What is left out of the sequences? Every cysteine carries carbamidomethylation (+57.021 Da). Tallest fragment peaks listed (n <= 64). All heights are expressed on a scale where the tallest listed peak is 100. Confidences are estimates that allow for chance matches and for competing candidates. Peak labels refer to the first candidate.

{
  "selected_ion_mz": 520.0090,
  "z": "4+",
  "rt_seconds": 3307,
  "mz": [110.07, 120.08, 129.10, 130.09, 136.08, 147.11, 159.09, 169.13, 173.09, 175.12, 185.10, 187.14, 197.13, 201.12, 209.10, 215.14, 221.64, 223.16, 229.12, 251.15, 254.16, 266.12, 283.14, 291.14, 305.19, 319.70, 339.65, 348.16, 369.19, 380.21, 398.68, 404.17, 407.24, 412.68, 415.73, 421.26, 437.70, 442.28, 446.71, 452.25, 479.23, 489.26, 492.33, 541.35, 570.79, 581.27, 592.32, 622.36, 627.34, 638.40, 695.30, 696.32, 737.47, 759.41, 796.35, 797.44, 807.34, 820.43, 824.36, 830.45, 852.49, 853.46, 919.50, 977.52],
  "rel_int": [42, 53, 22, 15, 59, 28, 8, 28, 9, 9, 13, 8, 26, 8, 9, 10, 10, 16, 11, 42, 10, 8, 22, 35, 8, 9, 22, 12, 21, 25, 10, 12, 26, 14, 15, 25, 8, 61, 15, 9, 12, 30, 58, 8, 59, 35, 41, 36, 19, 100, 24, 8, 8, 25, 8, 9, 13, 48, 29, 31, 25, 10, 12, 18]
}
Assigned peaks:
147.11 y1
452.25 y4
622.36 y6
759.41 y7
380.21 y7^2+
830.45 y8
415.73 y8^2+
977.52 y9
489.26 y9^2+
570.79 y10^2+
627.34 y11^2+
254.16 b2
369.19 b3
185.10 b3^2+
581.27 b5
291.14 b5^2+
695.30 b6
348.16 b6^2+
824.36 b7
412.68 b7^2+
129.10 y1-H2O
130.09 y1-NH3
201.12 y2-NH3
339.65 b6-NH3^2+
404.17 b7-NH3^2+
796.35 a7
209.10 internal-AH
266.12 internal-AHG
110.07 Imm-H
120.08 Imm-F
136.08 Imm-Y
Proposed peptides:
#1 PRDPDNELYFAHGLFSAK (prob. 0.99)
Modified residues: none
Chemical formula: C95H137N25O28
Theoretical neutral mass: 2076.0065 Da
Precursor mass error: +0.2 ppm
Order not fixed by the main ion series: P1-R2, P4-D5, G13-L14, F15-A17

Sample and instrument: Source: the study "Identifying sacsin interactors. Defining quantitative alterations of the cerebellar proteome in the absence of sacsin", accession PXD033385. Organisms in this study: Homo sapiens and Mus musculus. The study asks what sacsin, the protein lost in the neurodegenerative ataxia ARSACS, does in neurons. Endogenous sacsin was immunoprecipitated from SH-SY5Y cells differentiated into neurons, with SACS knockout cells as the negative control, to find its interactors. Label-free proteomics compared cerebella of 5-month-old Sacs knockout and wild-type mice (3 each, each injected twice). Sample details: strain: C57BL/6; material: cerebellum; genotype: Sacs knockout; extract: whole tissue lysate (8 M urea); method: Orbitrap Exploris 480. The protease used was trypsin. Spectra were acquired by HCD fragmentation.